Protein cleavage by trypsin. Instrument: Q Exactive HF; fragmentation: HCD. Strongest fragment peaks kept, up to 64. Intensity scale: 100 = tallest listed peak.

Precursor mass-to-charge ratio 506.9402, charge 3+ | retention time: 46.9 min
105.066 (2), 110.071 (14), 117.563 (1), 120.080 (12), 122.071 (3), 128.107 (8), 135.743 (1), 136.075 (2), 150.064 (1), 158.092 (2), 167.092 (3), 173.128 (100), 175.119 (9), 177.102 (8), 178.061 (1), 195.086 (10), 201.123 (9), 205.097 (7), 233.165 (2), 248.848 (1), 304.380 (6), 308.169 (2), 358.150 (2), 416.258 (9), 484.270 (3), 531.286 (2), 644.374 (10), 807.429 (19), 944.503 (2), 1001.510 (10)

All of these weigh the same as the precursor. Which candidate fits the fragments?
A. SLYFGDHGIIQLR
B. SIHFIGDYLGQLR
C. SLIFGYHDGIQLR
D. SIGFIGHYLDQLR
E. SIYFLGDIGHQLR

SIGFIGHYLDQLR, option D.

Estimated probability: 99%
Assignments:
173.128 a2
807.429 y6
110.071 imm(H)
120.080 imm(F)
195.086 internal-GH
644.374 y5
1001.510 y8
201.123 b2
416.258 y3
175.119 y1
177.102 internal-GF-CO
205.097 internal-GF
167.092 internal-GH-CO
136.075 imm(Y)
531.286 y4
944.503 y7
308.169 internal-IGH
358.150 internal-GHY
158.092 y1-NH3